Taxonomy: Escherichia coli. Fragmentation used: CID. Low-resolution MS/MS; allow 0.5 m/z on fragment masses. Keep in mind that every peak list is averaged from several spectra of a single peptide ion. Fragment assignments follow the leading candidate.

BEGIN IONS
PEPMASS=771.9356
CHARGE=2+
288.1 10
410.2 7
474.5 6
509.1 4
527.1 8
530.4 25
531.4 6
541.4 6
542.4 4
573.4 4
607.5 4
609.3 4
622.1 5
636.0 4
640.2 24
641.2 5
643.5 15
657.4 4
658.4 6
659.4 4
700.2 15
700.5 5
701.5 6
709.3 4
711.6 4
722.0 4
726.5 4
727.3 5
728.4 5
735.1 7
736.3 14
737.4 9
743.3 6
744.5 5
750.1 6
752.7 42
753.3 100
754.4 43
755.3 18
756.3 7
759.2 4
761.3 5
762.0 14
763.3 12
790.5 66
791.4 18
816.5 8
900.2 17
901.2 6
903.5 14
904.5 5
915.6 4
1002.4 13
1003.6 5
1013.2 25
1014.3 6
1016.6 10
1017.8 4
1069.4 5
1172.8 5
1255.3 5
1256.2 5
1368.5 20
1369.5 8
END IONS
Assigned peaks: 288.1 = y2, 530.4 = y4, 643.5 = y5, 790.5 = y6, 903.5 = y7, 1016.6 = y8, 527.1 = b5, 640.2 = b6, 753.3 = b7, 900.2 = b8, 1368.5 = b12, 509.1 = b5-H2O, 622.1 = b6-H2O, 736.3 = b7-NH3, 531.4 = y4 M+1, 641.2 = b6 M+1, 737.4 = b7-NH3 M+1, 754.4 = b7 M+1, 791.4 = y6 M+1, 901.2 = b8 M+1, 904.5 = y7 M+1, 1369.5 = b12 M+1
Leading candidate: Q[-17.0265]SNTLLIFINQIR
Probability correct: 99%
Elemental formula: C70H115N19O20
Calculated mass: 1541.8566 Da
Matched intensity: 58%
Bond coverage: 7 of 12
Order not fixed by the main ion series: Q1-L5, N10-Q11